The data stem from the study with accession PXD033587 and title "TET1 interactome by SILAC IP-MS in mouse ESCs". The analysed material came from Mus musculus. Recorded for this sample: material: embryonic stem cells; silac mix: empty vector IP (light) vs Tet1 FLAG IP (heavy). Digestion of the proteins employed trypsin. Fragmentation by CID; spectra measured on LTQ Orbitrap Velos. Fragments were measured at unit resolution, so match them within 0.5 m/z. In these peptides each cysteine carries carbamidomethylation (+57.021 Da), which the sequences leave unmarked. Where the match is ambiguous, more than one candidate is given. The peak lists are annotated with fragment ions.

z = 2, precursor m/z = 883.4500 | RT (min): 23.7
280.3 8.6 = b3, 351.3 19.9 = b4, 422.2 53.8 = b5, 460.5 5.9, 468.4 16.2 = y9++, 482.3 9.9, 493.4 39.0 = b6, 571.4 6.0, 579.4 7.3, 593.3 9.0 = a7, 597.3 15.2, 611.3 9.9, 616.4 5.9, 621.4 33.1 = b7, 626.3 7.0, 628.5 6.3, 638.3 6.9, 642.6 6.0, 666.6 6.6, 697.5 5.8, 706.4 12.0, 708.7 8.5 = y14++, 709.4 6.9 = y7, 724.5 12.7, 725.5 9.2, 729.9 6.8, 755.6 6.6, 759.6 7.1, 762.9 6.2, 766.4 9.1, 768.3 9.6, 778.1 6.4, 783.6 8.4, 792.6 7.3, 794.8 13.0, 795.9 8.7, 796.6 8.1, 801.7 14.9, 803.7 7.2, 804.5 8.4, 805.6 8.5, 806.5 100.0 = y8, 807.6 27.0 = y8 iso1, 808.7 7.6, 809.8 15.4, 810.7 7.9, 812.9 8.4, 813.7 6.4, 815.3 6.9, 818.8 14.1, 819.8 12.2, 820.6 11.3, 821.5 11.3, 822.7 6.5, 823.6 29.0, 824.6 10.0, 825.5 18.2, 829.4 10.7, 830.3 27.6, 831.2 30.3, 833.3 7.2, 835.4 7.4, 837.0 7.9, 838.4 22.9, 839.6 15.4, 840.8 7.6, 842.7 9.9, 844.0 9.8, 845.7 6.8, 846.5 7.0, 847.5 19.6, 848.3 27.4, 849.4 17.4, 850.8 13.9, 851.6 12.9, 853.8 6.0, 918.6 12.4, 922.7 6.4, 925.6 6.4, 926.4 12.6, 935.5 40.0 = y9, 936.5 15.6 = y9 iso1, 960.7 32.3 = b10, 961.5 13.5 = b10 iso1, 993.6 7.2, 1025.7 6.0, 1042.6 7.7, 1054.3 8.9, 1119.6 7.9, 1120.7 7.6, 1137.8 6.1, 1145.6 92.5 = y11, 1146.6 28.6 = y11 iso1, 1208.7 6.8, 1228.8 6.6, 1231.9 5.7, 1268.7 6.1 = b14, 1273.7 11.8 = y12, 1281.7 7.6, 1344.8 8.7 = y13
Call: [Gln->pyro-Glu]-QPAAAAQPLEPGPGPPER (high)
Modified residues: cyclisation to pyroglutamate on the N-terminus | Theoretical neutral mass: 1764.8795 Da | Error: +3.4 ppm | Cleavages seen: 9 of 17 | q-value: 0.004 | Source protein: Potassium channel tetramerisation domain containing 2 (Kctd2, A2A9V9) | Position in protein: 47-64 | Taxon: Mus musculus | Stretches of unproven order: Q1-A3, P8-L9, G12-G14, P15-R18